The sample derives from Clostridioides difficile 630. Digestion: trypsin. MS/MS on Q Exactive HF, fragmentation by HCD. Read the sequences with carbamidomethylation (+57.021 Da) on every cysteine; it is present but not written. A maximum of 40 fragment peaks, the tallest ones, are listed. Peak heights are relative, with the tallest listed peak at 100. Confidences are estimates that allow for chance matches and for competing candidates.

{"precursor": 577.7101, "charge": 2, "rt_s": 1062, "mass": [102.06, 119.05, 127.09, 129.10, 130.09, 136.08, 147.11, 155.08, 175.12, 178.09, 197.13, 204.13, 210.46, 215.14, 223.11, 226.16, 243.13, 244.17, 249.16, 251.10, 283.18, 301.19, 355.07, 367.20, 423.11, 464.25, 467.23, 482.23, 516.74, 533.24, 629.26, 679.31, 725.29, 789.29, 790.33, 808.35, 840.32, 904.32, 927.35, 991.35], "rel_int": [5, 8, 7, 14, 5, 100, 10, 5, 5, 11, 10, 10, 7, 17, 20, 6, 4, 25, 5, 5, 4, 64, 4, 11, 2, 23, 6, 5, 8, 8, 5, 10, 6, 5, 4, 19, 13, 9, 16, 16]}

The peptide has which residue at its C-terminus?
It is lysine (K).

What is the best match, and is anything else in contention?
YSDCM[+15.9949]DYGK 99%

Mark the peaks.
129.10 y_1-H2O
130.09 y_1-NH3
136.08 imm(Y)
147.11 y_1
204.13 y_2
223.11 a_2
251.10 b_2
367.20 y_3
482.23 y_4
629.26 y_5
725.29 y_6-CH4SO
789.29 y_6
840.32 y_7-CH4SO
904.32 y_7
927.35 y_8-CH4SO
991.35 y_8